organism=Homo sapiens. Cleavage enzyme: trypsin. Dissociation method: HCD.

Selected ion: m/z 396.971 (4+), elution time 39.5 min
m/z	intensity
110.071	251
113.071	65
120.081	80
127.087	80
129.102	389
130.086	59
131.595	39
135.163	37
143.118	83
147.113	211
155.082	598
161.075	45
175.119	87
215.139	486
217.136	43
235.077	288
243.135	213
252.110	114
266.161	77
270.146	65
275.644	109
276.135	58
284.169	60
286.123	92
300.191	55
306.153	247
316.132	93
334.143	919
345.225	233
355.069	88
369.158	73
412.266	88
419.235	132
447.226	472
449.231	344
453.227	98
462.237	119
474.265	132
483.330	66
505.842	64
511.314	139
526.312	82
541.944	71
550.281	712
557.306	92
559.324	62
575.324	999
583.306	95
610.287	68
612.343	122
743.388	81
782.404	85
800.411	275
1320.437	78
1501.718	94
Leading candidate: KM(+15.99)SVIIPGMTLNHK (99%)
Mods: oxidation on M2; Formula: C69H121N19O19S2; Theoretical neutral mass: 1583.8528 Da; Explained intensity: 49%; Cleavages seen: 9 of 13; Source protein: Tubby-related protein 3 (TULP3, O75386); Position in protein: 320-333; Neutral mass: 1583.855 Da
Ion assignments: immonium H = 110.07 | y1-H2O = 129.10 | y1-NH3 = 130.09 | y1 = 147.11 | y2-H2O = 266.16 | b2 = 276.14 | y2 = 284.17 | internal PGM = 286.12 | internal SVI = 300.19 | internal M(+15.99)SV-H2O = 316.13 | internal M(+15.99)SV = 334.14 | internal M(+15.99)SVI = 447.23 | y8 2+ = 449.23 | b4 = 462.24 | b5-H2O = 557.31 | b5 = 575.32 | y5 = 612.34 | y6 = 743.39 | y7-H2O = 782.40 | y7 = 800.41